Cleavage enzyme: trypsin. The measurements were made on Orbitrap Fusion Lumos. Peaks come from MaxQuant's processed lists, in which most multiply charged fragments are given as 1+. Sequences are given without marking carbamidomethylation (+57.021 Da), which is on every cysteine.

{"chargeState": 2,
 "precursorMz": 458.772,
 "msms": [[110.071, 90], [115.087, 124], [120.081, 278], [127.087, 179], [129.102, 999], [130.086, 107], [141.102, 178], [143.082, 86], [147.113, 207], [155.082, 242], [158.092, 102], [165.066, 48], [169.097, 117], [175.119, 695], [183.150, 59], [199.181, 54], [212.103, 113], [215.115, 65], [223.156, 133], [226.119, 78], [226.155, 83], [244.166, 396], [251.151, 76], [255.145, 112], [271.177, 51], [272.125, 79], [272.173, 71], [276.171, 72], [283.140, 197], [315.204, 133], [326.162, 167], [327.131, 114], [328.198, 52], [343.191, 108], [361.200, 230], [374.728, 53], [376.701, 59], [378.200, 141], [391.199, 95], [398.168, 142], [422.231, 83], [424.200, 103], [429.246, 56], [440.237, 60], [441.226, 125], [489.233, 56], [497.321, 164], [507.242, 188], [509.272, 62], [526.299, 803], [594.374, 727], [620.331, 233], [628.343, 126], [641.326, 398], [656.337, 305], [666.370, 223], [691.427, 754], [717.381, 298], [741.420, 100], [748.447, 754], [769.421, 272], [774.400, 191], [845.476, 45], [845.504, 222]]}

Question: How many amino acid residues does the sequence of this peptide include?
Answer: Peptide length = 9 residues.

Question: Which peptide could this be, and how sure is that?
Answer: APGPPPRPK
Estimated confidence: 99%

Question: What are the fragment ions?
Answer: 129.102 [y1-H2O] | 130.086 [y1-NH3] | 141.102 [a2] | 147.113 [y1] | 169.097 [b2] | 226.119 [b3] | 226.155 [y2-H2O] | 244.166 [y2] | 374.728 [y7++] | 497.321 [y4] | 594.374 [y5] | 691.427 [y6] | 748.447 [y7] | 845.504 [y8]

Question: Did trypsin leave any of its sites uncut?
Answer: There are none.

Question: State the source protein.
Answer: Histone-lysine N-methyltransferase SUV39H2 (Suv39h2, Q9EQQ0), residues 20 to 28.

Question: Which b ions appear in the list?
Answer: b2 and b3.